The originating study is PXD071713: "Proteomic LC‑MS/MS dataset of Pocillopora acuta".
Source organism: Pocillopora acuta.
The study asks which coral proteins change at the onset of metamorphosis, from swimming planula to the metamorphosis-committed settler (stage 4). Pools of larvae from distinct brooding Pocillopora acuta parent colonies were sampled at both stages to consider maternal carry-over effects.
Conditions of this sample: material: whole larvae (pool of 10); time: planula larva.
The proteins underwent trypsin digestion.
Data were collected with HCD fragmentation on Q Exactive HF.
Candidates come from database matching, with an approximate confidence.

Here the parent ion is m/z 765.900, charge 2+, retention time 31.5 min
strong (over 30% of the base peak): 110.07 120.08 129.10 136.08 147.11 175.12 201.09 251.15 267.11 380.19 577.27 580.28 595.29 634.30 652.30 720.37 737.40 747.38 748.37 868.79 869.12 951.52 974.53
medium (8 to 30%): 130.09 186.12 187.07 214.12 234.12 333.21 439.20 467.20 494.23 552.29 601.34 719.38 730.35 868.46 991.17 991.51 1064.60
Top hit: GGQSHLGLSVFDSVK
Certainty: 0.90
Elemental formula: C67H107N19O22 | Calculated mass: 1529.7838 Da | Explained intensity: 36% | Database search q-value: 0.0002 | Order not fixed by the main ion series: G2-S4, G7-D12, S13-V14
Marked peaks:
147.11 y1 +K
333.21 y3 +SV
951.52 y9
1064.60 y10 +L
601.34 y11²⁺ +H
737.40 y14²⁺ +GQS
467.20 b5
580.28 b6 +L
129.10 y1-H2O
130.09 y1-NH3
439.20 a5
552.29 a6
110.07 imm(H)
120.08 imm(F)